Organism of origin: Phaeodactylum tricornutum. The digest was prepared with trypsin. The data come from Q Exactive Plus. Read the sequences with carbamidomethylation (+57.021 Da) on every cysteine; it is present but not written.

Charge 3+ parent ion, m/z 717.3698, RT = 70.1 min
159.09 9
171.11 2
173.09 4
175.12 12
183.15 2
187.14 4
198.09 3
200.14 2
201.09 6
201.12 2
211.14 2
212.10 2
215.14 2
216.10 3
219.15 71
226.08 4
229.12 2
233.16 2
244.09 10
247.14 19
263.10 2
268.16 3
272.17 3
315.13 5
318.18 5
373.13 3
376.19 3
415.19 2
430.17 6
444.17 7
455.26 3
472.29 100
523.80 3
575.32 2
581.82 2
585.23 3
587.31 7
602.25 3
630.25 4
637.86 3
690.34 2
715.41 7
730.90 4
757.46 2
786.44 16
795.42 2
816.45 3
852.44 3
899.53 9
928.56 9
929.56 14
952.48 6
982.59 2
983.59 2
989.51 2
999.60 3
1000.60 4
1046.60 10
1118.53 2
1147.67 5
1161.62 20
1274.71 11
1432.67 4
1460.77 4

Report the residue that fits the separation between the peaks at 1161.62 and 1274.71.
The distance between the peaks is 113.09, which fits the residue mass of leucine or isoleucine (L/I), 113.08.

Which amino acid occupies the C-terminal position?
R, that is, arginine.

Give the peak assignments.
m/z 175.12: y1 +R
m/z 472.29: y4 +PSI
m/z 587.31: y5 +D
m/z 715.41: y6 +K
m/z 786.44: y7 +A
m/z 899.53: y8 +L
m/z 1046.60: y9 +F
m/z 523.80: y9++
m/z 1161.62: y10 +D
m/z 1274.71: y11 +I
m/z 637.86: y11++
m/z 1460.77: y12 +W
m/z 730.90: y12++
m/z 795.42: y13++ +E
m/z 852.44: y14++ +N
m/z 952.48: y16++ +AE
m/z 247.14: b2 +FV
m/z 318.18: b3 +A
m/z 455.26: y4-NH3
m/z 219.15: a2
m/z 171.11: int(VA)
m/z 173.09: int(AE-CO)
m/z 200.14: int(AK)
m/z 201.09: int(AE)
m/z 201.12: int(SI)
m/z 216.10: int(EN-CO)
m/z 226.08: int(EN-H2O)
m/z 229.12: int(ID)
m/z 244.09: int(EN)
m/z 263.10: int(DF)
m/z 315.13: int(AEN)
m/z 373.13: int(ENE)
m/z 376.19: int(IDF)
m/z 415.19: int(WID)
m/z 430.17: int(NEW)
m/z 444.17: int(AENE)
m/z 159.09: immonium W

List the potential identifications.
FVAENEWIDFLAKDPSIR 99%

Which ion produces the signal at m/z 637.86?
m/z 637.86, ion y11++, the last 11 residues (IDFLAKDPSIR), charge 2+.

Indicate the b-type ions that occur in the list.
b2 and b3.

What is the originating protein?
phosphoserine transaminase (PTTT1_LOCUS269, A0A8J9WZU8), residues 283 to 300.